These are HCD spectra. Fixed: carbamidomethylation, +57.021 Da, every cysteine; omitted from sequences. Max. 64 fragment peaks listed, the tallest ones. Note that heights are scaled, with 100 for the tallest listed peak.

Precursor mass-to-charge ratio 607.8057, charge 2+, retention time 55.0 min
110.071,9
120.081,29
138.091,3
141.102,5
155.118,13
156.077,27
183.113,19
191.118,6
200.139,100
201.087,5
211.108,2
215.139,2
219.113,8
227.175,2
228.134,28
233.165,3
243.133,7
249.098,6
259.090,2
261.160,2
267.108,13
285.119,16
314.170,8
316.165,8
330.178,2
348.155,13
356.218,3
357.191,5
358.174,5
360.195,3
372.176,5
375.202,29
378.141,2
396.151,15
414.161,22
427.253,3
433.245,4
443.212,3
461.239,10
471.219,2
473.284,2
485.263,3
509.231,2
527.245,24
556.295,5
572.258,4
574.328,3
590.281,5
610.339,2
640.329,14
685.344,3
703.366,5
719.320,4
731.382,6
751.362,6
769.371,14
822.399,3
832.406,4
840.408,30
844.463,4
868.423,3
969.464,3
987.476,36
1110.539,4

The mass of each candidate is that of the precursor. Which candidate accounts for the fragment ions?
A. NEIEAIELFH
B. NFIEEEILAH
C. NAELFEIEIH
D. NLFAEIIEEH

D.

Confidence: 0.99
Fragment ions:
- 110.071: immonium H
- 120.081: immonium F
- 156.077: y1
- 191.118: FA-CO internal
- 200.139: a2
- 201.087: AE internal
- 211.108: b2-NH3
- 215.139: EI-CO internal
- 219.113: FA internal
- 227.175: II internal
- 228.134: b2
- 233.165: LF-CO internal
- 243.133: EI internal
- 259.090: EE internal
- 261.160: LF internal
- 267.108: y2-H2O
- 285.119: y2
- 314.170: AEI internal
- 348.155: FAE internal
- 356.218: EII internal
- 357.191: b3-H2O
- 358.174: b3-NH3
- 372.176: IEE internal
- 375.202: b3
- 396.151: y3-H2O
- 414.161: y3
- 427.253: AEII internal
- 461.239: LFAE internal
- 485.263: EIIE internal
- 509.231: y4-H2O
- 527.245: y4
- 640.329: y5
- 751.362: y6-H2O
- 769.371: y6
- 822.399: y7-H2O
- 840.408: y7
- 969.464: y8-H2O
- 987.476: y8